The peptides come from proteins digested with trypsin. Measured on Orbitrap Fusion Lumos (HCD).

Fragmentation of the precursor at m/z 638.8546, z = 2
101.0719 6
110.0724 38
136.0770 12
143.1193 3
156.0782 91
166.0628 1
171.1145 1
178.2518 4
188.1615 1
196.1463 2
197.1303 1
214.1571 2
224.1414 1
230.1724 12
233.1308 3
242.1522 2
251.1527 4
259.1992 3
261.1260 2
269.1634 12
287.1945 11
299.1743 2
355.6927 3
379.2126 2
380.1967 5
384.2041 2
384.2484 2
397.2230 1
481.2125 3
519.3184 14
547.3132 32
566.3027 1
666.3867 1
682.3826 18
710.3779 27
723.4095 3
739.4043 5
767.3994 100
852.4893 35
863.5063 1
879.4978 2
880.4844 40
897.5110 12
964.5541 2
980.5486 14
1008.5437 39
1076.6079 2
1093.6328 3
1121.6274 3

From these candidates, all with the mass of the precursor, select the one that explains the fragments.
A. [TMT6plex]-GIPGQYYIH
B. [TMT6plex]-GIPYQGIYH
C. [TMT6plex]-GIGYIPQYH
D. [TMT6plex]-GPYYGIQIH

[TMT6plex]-GPYYGIQIH, listed as D.

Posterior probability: 0.99
Peak annotations: 156.0782 y1; 269.1634 y2; 397.2230 y3; 287.1945 b1; 384.2484 b2; 547.3132 b3; 710.3779 b4; 767.3994 b5; 880.4844 b6; 1008.5437 b7; 1121.6274 b8; 251.1527 y2-H2O; 379.2126 y3-H2O; 380.1967 y3-NH3; 259.1992 a1; 519.3184 a3; 682.3826 a4; 739.4043 a5; 852.4893 a6; 980.5486 a7; 1093.6328 a8; 143.1193 internal-GI-CO; 171.1145 internal-GI; 214.1571 internal-IQ-CO; 233.1308 internal-PY-CO; 242.1522 internal-IQ; 261.1260 internal-PY; 299.1743 internal-GIQ; 481.2125 internal-PYYG; 101.0719 imm(Q); 110.0724 imm(H); 136.0770 imm(Y); 230.1724 whole tag